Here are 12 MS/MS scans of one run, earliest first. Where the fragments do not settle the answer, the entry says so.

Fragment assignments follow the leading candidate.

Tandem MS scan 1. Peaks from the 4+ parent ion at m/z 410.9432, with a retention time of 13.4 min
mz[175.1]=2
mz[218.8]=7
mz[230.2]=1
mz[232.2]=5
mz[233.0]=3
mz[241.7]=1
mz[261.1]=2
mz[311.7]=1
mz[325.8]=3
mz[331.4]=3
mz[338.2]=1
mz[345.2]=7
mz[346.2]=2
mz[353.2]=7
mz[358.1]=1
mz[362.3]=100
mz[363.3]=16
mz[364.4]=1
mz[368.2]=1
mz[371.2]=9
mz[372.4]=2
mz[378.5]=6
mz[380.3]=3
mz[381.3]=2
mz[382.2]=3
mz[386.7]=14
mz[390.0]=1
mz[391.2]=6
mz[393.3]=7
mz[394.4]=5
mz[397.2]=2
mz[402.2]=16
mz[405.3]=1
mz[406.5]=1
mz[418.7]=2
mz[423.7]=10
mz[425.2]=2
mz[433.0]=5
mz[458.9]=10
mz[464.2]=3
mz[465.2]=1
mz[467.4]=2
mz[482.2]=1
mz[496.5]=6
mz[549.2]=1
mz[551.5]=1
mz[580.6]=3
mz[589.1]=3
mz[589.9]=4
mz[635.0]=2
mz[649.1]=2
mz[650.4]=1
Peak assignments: 458.9 [b6^2], 345.2 [y3], 496.5 [y7^2], 232.2 [y2]
Candidates: {"[TMT6plex]-PHGEHEY[Phospho]HLGR": "confident, 99%"}
PTMs: a TMT 6/10/11-plex tag on the N-terminus and phosphorylation on Y7; Explained intensity: 9%; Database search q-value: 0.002

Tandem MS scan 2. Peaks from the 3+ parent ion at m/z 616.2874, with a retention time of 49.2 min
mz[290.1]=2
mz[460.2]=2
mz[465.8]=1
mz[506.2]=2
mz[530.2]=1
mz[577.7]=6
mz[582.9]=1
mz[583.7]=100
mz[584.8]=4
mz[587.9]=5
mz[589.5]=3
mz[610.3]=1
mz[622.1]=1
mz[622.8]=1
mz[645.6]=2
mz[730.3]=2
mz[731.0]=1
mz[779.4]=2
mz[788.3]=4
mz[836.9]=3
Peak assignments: 583.7 [precursor-98^3], 587.9 [b6^2], 788.3 [y6], 836.9 [b10^2], 290.1 [y2], 779.4 [b9^2]
Candidates: {"[TMT6plex]-DDLK[TMT6plex]EDS[Phospho]SEDR": "fairly confident, 90%", "[TMT6plex]-DDLK[TMT6plex]EDSS[Phospho]EDR": "doubtful, 5%"}
PTMs: a TMT 6/10/11-plex tag on the N-terminus, a TMT 6/10/11-plex tag on K4 and phosphorylation on S7; Explained intensity: 81%; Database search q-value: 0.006

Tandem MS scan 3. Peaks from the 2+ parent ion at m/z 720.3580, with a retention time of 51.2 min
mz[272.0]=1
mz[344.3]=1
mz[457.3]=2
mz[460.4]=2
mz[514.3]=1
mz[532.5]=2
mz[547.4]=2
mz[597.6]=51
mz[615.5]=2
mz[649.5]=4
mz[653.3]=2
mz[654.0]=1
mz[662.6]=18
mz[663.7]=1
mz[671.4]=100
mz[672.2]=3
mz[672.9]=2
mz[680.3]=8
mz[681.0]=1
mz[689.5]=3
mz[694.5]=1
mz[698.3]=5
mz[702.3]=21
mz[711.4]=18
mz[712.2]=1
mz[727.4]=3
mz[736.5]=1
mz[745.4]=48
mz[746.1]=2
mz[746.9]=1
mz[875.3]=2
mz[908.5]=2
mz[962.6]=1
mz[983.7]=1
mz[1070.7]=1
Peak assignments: 671.4 [precursor-98^2], 597.6 [b4-98], 745.4 [y7], 711.4 [precursor-18^2], 727.4 [y7-18], 694.5 [b5-98], 1070.7 [b9-98]
Candidates: {"[TMT6plex]-NLGT[Phospho]PTSSTPR": "fairly confident, 95%"}
PTMs: a TMT 6/10/11-plex tag on the N-terminus and phosphorylation on T4; Explained intensity: 70%

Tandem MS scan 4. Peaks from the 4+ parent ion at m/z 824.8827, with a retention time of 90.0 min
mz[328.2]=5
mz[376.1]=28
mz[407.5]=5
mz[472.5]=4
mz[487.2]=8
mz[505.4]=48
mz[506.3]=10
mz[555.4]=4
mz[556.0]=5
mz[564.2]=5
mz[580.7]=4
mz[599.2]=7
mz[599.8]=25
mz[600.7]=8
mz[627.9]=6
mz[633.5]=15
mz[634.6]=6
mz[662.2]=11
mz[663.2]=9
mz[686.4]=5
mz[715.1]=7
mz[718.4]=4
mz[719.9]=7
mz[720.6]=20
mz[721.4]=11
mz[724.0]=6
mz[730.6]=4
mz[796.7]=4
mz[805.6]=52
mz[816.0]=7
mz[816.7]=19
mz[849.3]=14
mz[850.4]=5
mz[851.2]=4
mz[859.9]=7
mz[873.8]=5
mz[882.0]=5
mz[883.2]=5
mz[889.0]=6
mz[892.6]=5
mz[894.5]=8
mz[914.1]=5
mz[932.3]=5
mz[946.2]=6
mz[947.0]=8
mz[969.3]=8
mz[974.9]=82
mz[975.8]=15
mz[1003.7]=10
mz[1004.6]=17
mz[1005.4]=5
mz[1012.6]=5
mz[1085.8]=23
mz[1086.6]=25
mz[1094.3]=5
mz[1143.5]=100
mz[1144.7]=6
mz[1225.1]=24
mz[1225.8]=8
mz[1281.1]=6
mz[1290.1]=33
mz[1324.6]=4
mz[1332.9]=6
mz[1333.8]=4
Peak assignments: 1143.5 [b16^2], 505.4 [y2], 376.1 [y1], 599.8 [b7^2], 1085.8 [b15^2 or y16^2], 720.6 [y4], 633.5 [y3], 849.3 [y5], 721.4 [y4 M+1], 506.3 [y2 M+1], 487.2 [y2-18], 627.9 [b8^2], 634.6 [y3 M+1], 1332.9 [b19^2], 1094.3 [b16-98^2], 850.4 [y5 M+1], 1012.6 [y6]
Candidates: {"[TMT6plex]-QK[TMT6plex]PENAAGS[Phospho]PDEEDYDYESQEK[TMT6plex]": "confident, 98%"}
PTMs: a TMT 6/10/11-plex tag on the N-terminus, a TMT 6/10/11-plex tag on K2, phosphorylation on S9 and a TMT 6/10/11-plex tag on K22; Explained intensity: 40%; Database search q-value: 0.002

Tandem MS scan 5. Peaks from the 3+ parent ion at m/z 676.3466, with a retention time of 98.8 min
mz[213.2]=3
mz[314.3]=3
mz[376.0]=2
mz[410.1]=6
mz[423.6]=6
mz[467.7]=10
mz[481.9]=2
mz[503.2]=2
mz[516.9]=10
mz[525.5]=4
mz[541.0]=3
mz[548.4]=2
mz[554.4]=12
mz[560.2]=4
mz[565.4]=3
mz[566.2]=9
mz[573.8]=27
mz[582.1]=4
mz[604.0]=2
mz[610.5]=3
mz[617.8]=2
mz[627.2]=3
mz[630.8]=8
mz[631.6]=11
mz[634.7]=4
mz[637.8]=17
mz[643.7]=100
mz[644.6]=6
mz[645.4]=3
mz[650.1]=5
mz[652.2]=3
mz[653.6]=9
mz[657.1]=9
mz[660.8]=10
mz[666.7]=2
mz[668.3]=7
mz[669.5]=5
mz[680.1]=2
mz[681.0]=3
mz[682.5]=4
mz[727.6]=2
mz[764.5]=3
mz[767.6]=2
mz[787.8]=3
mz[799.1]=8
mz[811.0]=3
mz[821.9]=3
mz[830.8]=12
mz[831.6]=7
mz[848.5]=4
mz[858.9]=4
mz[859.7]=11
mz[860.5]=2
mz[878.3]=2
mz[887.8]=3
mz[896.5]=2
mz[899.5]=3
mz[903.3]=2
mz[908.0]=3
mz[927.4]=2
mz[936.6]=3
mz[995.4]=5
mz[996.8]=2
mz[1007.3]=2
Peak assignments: 643.7 [precursor-98^3], 631.6 [b7-98^2], 516.9 [b4^2], 467.7 [b4-98^2], 566.2 [b5^2], 799.1 [b10-18^2], 668.3 [y7], 995.4 [y10], 858.9 [b12-98^2], 887.8 [b13-98^2], 936.6 [b13^2], 764.5 [b9^2], 908.0 [b12^2], 213.2 [y2], 896.5 [y9]
Candidates: {"[TMT6plex]-K[TMT6plex]YS[Phospho]DVEVPASVTGH": "confident, 99%"}
PTMs: a TMT 6/10/11-plex tag on the N-terminus, a TMT 6/10/11-plex tag on K1 and phosphorylation on S3; Explained intensity: 43%; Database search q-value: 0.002

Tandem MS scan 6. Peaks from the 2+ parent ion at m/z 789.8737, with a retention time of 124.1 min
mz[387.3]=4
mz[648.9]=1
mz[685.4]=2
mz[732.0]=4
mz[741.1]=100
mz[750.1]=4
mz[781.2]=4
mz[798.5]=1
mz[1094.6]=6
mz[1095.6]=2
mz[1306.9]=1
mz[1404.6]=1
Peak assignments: 741.1 [precursor-98^2], 1094.6 [b7-98], 781.2 [precursor-18^2], 387.3 [y3], 1095.6 [b7-98 M+1], 685.4 [b3], 798.5 [b4]
Candidates: {"[TMT6plex]-YYEILNS[Phospho]PDR": "fairly confident, 85%", "something unlisted": "doubtful, 15%"}
PTMs: a TMT 6/10/11-plex tag on the N-terminus and phosphorylation on S7; Explained intensity: 91%; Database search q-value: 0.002

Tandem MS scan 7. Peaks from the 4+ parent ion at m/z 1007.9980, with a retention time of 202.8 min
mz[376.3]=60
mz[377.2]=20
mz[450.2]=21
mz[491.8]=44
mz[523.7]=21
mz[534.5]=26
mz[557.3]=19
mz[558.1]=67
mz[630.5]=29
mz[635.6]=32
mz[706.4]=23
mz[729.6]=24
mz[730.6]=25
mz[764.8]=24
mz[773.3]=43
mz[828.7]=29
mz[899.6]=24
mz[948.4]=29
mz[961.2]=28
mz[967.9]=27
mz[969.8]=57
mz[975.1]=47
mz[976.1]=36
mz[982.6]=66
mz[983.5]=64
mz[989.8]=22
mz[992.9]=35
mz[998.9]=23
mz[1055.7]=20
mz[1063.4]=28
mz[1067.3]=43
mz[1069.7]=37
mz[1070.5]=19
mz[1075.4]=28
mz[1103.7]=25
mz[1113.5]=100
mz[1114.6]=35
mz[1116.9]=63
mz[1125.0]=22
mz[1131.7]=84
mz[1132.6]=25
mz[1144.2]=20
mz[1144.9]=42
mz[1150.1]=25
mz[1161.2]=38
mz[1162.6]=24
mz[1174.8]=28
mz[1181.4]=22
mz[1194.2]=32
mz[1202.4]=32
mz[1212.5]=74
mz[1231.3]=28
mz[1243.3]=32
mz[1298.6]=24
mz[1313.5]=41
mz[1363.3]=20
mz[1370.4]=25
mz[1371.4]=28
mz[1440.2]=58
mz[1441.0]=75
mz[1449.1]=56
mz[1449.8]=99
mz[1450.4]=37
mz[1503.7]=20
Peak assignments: 376.3 [y1], 1449.1 [y24^2], 1067.3 [b18^2], 635.6 [y4], 630.5 [b4], 948.4 [y15^2], 828.7 [b6], 1231.3 [b21^2], 961.2 [b16^2], 534.5 [y3], 1370.4 [b24-98^2], 899.6 [b7], 729.6 [b5], 1298.6 [y21-18^2], 706.4 [y5], 377.2 [y1 M+1]
Candidates: {"[TMT6plex]-VTEAVVATMPEGLT[Phospho]PDLVQEAC[Carbamidomethyl]ESELNEATGTK[TMT6plex] as its M+1 isotope": "leaning, 80%", "[TMT6plex]-VTEAVVATMPEGLT[Phospho]PDLVQEAC[Carbamidomethyl]ESELN[Deamidated]EATGTK[TMT6plex]": "doubtful, 5%", "something unlisted": "doubtful, 15%"}

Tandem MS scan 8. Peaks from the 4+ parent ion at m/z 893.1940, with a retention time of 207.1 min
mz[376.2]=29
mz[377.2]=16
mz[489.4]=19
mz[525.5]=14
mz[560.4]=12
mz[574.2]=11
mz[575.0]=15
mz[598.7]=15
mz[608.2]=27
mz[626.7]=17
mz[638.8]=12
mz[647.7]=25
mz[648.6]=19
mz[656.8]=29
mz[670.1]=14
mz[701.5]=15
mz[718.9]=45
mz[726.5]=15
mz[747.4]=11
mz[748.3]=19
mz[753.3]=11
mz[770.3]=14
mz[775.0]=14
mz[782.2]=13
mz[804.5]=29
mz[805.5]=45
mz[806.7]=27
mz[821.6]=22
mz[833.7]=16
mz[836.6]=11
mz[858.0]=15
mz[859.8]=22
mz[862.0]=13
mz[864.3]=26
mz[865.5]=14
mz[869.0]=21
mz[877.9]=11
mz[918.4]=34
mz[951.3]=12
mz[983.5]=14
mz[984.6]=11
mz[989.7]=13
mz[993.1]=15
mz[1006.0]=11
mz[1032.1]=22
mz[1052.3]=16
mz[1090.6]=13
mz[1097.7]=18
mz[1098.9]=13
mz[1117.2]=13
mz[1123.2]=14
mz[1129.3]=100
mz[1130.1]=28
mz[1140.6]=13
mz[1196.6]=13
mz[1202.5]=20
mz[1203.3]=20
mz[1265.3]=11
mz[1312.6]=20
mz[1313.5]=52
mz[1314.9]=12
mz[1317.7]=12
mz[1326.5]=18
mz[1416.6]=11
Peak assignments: 805.5 [y5], 918.4 [y6], 376.2 [y1], 806.7 [y5 M+1], 1032.1 [b17-18^2], 1202.5 [y20^2], 1312.6 [b10], 489.4 [y2], 1097.7 [b18^2], 1052.3 [b8], 701.5 [y4-17], 983.5 [b16^2], 989.7 [y7], 560.4 [b2], 877.9 [b15-98^2]
Candidates: {"[TMT6plex]-S[Phospho]YSSSSGSLM[Oxidation]PSLENLDLSQVAAISNDLK[TMT6plex] as its M+2 isotope": "doubtful, 15%", "[TMT6plex]-SYS[Phospho]SSSGSLM[Oxidation]PSLENLDLSQVAAISNDLK[TMT6plex] as its M+2 isotope": "doubtful, 15%", "[TMT6plex]-SYSS[Phospho]SSGSLM[Oxidation]PSLENLDLSQVAAISNDLK[TMT6plex] as its M+2 isotope": "doubtful, 15%", "[TMT6plex]-SYSSS[Phospho]SGSLM[Oxidation]PSLENLDLSQVAAISNDLK[TMT6plex] as its M+2 isotope": "doubtful, 15%", "something unlisted": "tentative, 40%"}

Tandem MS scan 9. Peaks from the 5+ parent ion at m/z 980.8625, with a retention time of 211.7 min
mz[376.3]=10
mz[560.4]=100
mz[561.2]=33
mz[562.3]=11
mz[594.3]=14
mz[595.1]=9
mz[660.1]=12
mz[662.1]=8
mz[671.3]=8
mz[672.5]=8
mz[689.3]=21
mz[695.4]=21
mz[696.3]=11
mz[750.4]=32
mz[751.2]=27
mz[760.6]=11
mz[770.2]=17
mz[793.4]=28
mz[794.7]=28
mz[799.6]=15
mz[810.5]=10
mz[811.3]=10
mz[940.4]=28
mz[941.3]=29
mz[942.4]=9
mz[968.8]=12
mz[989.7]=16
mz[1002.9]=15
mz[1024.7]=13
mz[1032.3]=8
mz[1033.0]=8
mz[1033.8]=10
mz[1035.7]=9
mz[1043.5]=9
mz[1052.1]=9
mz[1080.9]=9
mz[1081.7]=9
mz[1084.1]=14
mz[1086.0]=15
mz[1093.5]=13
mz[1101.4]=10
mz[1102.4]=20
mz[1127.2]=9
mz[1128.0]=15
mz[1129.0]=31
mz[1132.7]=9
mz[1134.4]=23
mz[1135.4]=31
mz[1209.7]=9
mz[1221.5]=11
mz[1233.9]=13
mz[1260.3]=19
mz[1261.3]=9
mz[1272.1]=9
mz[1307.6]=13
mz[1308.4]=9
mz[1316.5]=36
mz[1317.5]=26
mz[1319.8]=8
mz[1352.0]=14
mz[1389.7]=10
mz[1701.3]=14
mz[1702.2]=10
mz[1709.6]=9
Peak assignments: 560.4 [y3], 1316.5 [b22^2], 561.2 [y3 M+1], 750.4 [y12^2], 1135.4 [y18^2], 793.4 [b5], 689.3 [y4], 989.7 [b7 or b16^2], 1701.3 [b28^2], 760.6 [y5], 1389.7 [b11], 376.3 [y1], 671.3 [y4-18]
Candidates: {"[TMT6plex]-FAMDVPVSELAETDENSDPQIIS[Phospho]PYENVPSSSFFSAEPSK[TMT6plex] as its M+1 isotope": "tentative, 40%", "[TMT6plex]-FAMDVPVSELAETDEN[Deamidated]SDPQIIS[Phospho]PYENVPSSSFFSAEPSK[TMT6plex]": "doubtful, 10%", "[TMT6plex]-FAMDVPVSELAETDENSDPQIIS[Phospho]PYEN[Deamidated]VPSSSFFSAEPSK[TMT6plex]": "doubtful, 10%", "[TMT6plex]-FAMDVPVSELAETDENSDPQIISPYENVPSSSFFS[Phospho]AEPSK[TMT6plex] as its M+1 isotope": "doubtful, 10%", "something unlisted": "doubtful, 30%"}

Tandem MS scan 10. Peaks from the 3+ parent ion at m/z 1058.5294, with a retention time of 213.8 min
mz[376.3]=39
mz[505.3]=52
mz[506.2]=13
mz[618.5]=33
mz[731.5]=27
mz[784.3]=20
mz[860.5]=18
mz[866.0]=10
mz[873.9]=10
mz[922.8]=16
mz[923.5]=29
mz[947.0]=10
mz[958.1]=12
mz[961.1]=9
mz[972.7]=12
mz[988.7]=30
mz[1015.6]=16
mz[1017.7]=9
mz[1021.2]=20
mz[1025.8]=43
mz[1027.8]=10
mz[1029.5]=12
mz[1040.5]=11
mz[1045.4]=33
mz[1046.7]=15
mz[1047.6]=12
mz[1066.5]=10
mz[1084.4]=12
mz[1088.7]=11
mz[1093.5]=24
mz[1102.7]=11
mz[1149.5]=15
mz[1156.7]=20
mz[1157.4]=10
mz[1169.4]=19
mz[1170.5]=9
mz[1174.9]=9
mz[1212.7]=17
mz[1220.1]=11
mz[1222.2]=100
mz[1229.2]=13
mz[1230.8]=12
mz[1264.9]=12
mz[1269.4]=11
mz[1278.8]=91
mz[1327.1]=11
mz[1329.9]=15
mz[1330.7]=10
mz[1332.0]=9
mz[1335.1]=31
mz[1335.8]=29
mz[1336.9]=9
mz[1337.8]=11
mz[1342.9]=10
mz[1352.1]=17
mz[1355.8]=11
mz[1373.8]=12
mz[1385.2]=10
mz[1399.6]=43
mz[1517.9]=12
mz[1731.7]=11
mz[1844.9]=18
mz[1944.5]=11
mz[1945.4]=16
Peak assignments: 1222.2 [b20^2], 1278.8 [b21^2], 505.3 [y2], 1399.6 [b23^2], 1025.8 [precursor-98^3], 376.3 [y1], 618.5 [y3], 1335.1 [b22^2], 988.7 [y6], 731.5 [y4], 1093.5 [b18^2], 860.5 [y5], 1844.9 [b15], 1329.9 [y9], 506.2 [y2 M+1], 1230.8 [y8], 972.7 [b16^2], 1731.7 [b14], 873.9 [b15-98^2], 1330.7 [y9 M+1]
Candidates: {"[TMT6plex]-LSN[Deamidated]GSIDSTDDT[Phospho]SQIVELQELLEK[TMT6plex]": "fairly confident, 90%"}
PTMs: a TMT 6/10/11-plex tag on the N-terminus, deamidation on N3, phosphorylation on T12 and a TMT 6/10/11-plex tag on K24; Explained intensity: 51%

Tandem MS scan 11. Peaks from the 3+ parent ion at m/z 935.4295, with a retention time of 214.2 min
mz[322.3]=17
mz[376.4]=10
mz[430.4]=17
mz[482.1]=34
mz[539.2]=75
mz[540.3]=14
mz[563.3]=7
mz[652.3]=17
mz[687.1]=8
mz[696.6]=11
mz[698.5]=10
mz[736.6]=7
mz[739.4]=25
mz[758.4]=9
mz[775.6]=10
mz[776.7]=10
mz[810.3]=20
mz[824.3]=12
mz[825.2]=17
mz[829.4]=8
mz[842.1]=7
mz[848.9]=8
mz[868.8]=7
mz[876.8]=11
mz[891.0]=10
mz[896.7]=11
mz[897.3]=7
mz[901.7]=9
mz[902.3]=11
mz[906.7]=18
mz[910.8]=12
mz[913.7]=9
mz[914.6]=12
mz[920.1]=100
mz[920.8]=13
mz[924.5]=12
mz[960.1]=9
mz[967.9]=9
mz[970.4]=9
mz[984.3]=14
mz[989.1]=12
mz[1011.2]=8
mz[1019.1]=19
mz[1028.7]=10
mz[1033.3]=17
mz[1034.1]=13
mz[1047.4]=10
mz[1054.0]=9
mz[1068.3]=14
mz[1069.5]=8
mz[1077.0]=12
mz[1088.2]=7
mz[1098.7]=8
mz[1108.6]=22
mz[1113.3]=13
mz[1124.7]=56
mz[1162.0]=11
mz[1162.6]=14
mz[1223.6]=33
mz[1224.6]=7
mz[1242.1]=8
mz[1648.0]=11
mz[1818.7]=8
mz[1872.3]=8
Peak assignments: 539.2 [y4], 1124.7 [b19-18^2], 482.1 [y3], 1223.6 [b9], 739.4 [y6], 1108.6 [b8], 810.3 [y7], 652.3 [y5], 322.3 [y2], 1033.3 [b17^2], 540.3 [y4 M+1], 1113.3 [b20-98^2], 924.5 [y8-17], 1077.0 [b18^2], 824.3 [b13^2], 989.1 [b16-18^2], 1648.0 [b13], 1162.0 [b20^2], 896.7 [y16-18^2], 775.6 [b13-98^2], 970.4 [y17^2], 1242.1 [b21^2], 848.9 [y15^2], 1224.6 [b9 M+1], 563.3 [b9-98^2]
Candidates: {"[TMT6plex]-S[Phospho]LPSN[Deamidated]GELDPDVLESMASLGC[Carbamidomethyl]FR": "fairly confident, 90%"}
PTMs: a TMT 6/10/11-plex tag on the N-terminus, phosphorylation on S1, deamidation on N5 and carbamidomethylation on C21; Explained intensity: 48%

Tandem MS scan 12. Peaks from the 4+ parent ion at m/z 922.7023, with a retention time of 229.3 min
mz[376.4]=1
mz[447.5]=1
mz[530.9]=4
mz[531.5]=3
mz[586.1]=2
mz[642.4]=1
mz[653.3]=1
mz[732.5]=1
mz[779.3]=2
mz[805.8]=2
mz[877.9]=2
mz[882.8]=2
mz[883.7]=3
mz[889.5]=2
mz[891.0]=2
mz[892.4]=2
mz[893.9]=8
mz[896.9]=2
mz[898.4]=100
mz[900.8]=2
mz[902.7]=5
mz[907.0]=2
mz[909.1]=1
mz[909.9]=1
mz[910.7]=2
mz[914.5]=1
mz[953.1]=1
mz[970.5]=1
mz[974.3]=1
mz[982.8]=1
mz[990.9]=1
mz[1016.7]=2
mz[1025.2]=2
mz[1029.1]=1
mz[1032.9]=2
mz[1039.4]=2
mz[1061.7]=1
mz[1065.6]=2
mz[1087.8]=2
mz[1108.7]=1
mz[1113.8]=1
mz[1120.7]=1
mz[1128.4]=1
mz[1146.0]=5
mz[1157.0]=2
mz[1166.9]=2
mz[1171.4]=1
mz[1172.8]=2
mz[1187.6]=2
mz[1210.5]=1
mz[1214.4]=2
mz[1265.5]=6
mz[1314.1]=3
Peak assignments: nothing assigned
Candidates: unknown

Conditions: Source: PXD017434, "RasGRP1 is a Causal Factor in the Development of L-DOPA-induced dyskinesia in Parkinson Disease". The specimen is from Mus musculus. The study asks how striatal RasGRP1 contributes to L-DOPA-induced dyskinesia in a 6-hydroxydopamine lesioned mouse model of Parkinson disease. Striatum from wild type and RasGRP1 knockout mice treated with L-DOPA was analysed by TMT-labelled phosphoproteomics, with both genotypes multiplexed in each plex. Striatum lysed in RIPA, acetone precipitated, reduced/alkylated, trypsin digested, TMT labelled and pooled; phosphopeptides enriched with Fe-NTA; nanoLC on PepMap C18 (240 min gradient), Orbitrap Fusion SPS-MS3. Sample conditions: material: striatum; treatment: L-DOPA; extract: phosphopeptide enrichment (Fe-NTA). Proteins were cut into peptides with trypsin. Spectra from Orbitrap Fusion, fragmentation method CID. Fragment tolerance: 0.5 m/z.